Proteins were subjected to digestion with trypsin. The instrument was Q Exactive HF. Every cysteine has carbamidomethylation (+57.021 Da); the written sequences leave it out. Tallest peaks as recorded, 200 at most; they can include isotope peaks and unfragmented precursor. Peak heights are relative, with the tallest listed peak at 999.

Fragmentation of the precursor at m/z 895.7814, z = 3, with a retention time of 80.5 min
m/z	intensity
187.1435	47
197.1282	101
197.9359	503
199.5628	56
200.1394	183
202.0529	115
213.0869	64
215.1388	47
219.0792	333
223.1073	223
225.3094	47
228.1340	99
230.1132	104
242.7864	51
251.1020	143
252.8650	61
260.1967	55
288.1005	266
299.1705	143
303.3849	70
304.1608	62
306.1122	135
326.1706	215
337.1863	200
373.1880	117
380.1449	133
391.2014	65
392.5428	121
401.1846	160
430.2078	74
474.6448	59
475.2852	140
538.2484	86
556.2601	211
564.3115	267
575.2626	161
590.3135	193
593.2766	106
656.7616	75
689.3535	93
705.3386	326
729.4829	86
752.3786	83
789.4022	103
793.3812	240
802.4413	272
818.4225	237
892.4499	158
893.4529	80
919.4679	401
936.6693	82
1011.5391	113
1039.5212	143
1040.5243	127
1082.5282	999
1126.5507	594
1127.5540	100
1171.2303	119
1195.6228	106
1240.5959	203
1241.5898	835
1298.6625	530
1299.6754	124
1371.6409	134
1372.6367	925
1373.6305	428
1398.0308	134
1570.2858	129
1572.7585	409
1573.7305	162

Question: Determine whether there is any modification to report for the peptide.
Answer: No, none.

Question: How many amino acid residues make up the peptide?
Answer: Residue count: 23.

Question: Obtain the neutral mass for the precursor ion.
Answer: By the relation M = (m/z − 1.00728) × 3, M is 2684.322 Da.

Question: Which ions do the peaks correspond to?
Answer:
| m/z | ion |
|---|---|
| 260.1967 | y2 +LK |
| 475.2852 | y4 +SQ |
| 590.3135 | y5 +D |
| 705.3386 | y6 +D |
| 818.4225 | y7 +L |
| 919.4679 | y8 +T |
| 1082.5282 | y9 +Y |
| 1195.6228 | y10 +L |
| 228.1340 | b2 +QV |
| 299.1705 | b3 +A |
| 430.2078 | b4 +M |
| 593.2766 | b5 +Y |
| 789.4022 | b7 +PV |
| 575.2626 | b5-18 |
| 200.1394 | a2 |
| 326.1706 | internal-PVE |
| 556.2601 | internal-PVETE |

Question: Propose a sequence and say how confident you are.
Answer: QVAMYPVETEITQLYTLDDSQLK
Confidence in the match: firm, 99%
Apparently also in the isolation window: AM[Oxidation]SIMNSFVNDIFER (2+, m/z 895.41): b2 219.0792, y2 304.1608, b3 306.1122, y4 564.3115, y6 793.3812, y7 892.4499, y8 1039.5212, y9 1126.5507, y10 1240.5959, y11 1371.6409